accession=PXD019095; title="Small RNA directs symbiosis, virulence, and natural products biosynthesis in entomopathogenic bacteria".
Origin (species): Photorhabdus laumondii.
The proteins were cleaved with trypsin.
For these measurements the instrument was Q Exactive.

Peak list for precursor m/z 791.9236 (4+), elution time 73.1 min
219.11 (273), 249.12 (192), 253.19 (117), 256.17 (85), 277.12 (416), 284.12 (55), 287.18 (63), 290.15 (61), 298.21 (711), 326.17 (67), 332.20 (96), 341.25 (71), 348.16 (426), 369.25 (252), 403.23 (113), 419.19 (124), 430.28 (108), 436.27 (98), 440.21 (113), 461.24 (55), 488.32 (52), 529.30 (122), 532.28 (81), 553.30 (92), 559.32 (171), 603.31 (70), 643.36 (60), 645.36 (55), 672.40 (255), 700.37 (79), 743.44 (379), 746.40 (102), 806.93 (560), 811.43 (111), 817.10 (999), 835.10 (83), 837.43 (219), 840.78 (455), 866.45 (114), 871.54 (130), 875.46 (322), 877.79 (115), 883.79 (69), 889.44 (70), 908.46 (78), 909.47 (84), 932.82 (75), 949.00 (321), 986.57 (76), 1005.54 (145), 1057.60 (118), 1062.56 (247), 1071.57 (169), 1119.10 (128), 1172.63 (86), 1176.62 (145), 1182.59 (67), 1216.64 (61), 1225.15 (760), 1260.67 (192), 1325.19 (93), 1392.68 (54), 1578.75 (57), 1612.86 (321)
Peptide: ALLAFEAPDLNLFHPTELDADKAIELAAR 0.99
PTMs: none | Theoretical neutral mass: 3163.6554 Da | Precursor error: +3.1 ppm | Matched intensity: 86% | Bond coverage: 21 of 28 | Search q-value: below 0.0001 | Taxon: Photorhabdus laumondii
Interpreted peaks:
219.11 273 internal AF
249.12 192 internal FE-CO
253.19 117 none
256.17 85 internal LAA
277.12 416 internal FE
284.12 55 internal APD
287.18 63 none
290.15 61 none
298.21 711 b(3)
326.17 67 internal PDL
332.20 96 internal LAF
341.25 71 a(4)
348.16 426 internal AFE
369.25 252 b(4)
403.23 113 none
419.19 124 internal AFEA
430.28 108 y(4)
436.27 98 y(8)²⁺
440.21 113 internal PDLN
461.24 55 internal LAFE
488.32 52 none
529.30 122 y(10)²⁺
532.28 81 none
553.30 92 internal PDLNL
559.32 171 y(5)
603.31 70 none
643.36 60 y(12)²⁺
645.36 55 b(6)
672.40 255 y(6)
700.37 79 internal PDLNLF
743.44 379 y(7)
746.40 102 y(20)³⁺
806.93 560 y(15)²⁺
811.43 111 none
817.10 999 y(22)³⁺
835.10 83 none
837.43 219 none
840.78 455 y(23)³⁺
866.45 114 y(16)-H2O²⁺
871.54 130 y(8)
875.46 322 y(16)²⁺
877.79 115 none
883.79 69 y(24)³⁺
889.44 70 none
908.46 78 none
909.47 84 none
932.82 75 y(25)³⁺
949.00 321 y(17)²⁺
986.57 76 y(9)
1005.54 145 y(18)²⁺
1057.60 118 y(10)
1062.56 247 y(19)²⁺
1071.57 169 none
1119.10 128 y(20)²⁺
1172.63 86 y(11)
1176.62 145 y(21)²⁺
1182.59 67 none
1216.64 61 y(22)-NH3²⁺
1225.15 760 y(22)²⁺
1260.67 192 y(23)²⁺
1325.19 93 y(24)²⁺
1392.68 54 none
1578.75 57 none
1612.86 321 y(15)